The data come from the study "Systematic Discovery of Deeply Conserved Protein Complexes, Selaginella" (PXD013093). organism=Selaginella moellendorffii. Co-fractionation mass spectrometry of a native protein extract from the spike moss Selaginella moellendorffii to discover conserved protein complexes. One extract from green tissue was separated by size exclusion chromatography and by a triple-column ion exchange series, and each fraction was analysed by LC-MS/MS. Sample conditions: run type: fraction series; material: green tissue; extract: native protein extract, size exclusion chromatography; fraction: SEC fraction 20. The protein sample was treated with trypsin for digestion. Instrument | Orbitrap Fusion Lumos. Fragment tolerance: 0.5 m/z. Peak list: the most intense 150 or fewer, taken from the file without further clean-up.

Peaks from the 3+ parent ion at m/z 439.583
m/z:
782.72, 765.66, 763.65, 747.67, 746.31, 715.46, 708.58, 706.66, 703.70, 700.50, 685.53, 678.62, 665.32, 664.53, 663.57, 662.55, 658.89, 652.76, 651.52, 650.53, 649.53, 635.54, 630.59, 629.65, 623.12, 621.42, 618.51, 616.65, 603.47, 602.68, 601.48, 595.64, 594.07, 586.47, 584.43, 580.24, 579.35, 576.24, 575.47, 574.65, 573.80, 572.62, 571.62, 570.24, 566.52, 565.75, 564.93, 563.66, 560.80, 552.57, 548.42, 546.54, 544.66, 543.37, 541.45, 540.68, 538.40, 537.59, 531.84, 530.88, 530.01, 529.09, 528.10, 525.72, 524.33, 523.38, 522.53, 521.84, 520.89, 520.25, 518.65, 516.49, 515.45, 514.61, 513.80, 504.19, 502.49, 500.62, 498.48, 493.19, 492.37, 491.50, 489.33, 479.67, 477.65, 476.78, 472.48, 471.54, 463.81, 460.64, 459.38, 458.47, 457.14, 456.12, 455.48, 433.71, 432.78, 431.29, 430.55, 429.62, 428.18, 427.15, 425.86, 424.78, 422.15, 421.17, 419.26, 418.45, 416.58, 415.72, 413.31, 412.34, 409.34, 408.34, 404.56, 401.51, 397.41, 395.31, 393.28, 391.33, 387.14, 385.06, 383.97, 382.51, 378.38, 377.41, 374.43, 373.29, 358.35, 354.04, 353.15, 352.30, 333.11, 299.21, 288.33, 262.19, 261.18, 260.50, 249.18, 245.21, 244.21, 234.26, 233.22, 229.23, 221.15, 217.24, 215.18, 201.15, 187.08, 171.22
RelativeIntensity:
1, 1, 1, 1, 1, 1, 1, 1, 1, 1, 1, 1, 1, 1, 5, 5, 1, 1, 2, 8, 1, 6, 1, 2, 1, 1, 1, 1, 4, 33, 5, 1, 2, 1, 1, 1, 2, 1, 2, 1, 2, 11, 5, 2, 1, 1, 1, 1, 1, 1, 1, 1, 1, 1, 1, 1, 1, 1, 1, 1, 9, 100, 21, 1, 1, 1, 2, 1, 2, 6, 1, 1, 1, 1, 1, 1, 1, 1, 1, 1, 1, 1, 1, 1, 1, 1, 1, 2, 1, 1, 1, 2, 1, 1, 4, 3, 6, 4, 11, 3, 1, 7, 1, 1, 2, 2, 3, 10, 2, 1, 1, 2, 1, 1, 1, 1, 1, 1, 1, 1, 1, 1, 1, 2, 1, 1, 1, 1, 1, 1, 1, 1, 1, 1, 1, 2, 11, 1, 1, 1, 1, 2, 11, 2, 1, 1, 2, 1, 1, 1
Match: IFFSNHLTLPK
How sure: medium
Neutral mass: 1315.727 Da
Marked peaks: 529.09 = y9++, 602.68 = y10++, 430.55 = b7++, 233.22 = a2, 261.18 = b2, 455.48 = y8++